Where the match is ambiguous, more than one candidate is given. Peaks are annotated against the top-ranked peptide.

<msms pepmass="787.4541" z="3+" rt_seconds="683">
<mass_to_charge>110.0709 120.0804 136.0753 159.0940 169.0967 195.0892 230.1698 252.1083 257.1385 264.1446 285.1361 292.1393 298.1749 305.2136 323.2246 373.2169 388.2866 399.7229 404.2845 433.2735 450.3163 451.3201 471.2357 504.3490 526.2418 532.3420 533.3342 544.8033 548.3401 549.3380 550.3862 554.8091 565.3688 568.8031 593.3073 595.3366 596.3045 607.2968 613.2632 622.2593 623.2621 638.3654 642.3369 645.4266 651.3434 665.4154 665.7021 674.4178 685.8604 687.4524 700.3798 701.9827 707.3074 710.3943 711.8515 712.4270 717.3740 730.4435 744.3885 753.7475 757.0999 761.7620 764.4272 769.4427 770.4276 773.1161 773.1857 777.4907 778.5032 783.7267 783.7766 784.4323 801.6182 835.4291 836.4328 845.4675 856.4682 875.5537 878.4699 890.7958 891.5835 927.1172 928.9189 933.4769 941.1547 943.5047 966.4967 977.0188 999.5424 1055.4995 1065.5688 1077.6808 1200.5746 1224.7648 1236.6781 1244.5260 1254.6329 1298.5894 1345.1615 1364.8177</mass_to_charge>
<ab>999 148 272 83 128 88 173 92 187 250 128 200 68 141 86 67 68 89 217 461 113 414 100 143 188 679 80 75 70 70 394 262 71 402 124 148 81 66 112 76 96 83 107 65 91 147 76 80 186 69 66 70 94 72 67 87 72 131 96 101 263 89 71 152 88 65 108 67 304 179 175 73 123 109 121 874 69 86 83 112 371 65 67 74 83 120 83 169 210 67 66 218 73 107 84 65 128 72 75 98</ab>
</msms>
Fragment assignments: 451.3201 -> y1 +K[+304.2071], 550.3862 -> y2 +V, 665.4154 -> y3 +D, 778.5032 -> y4 +L, 891.5835 -> y5 +L, 1077.6808 -> y7 +SV, 1224.7648 -> y8 +F, 433.2735 -> b1 +[+304.2071]-Q, 532.3420 -> b2 +V, 730.4435 -> b4 +PT, 845.4675 -> b5 +D, 999.5424 -> b7 +PG, 568.8031 -> b8++ +H, 642.3369 -> b9++ +F, 685.8604 -> b10++ +S, 712.4270 -> b4-H2O, 504.3490 -> a2, 195.0892 -> internal-GH, 257.1385 -> internal-HF-CO, 285.1361 -> internal-HF, 292.1393 -> internal-PGH, 298.1749 -> internal-VPT, 471.2357 -> internal-HFSV, 526.2418 -> internal-PGHFS, 110.0709 -> Imm-H, 120.0804 -> Imm-F, 305.2136 -> cleaved tag
Likeliest peptide: [+304.2071]-QVPTDPGHFSVLLDVK[+304.2071], probability 99%
Modifications: a TMTpro tag on the N-terminus and a TMTpro tag on K16; Chemical formula: C96[13C]14H176N22[15N]4O30; Intensity explained: 50%; Bonds covered: 13 of 15; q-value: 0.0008; Species: Homo sapiens; Observed mass: 2359.340 Da

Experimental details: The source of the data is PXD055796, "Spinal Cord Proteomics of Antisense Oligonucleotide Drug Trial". Sample organism: Homo sapiens. Sample conditions: run type: fraction series; material: spinal cord tissue; extract: high-pH reversed-phase peptide fraction; fraction: 06. Digestion enzyme: trypsin. Precursors were fragmented using HCD; instrument: Orbitrap Astral.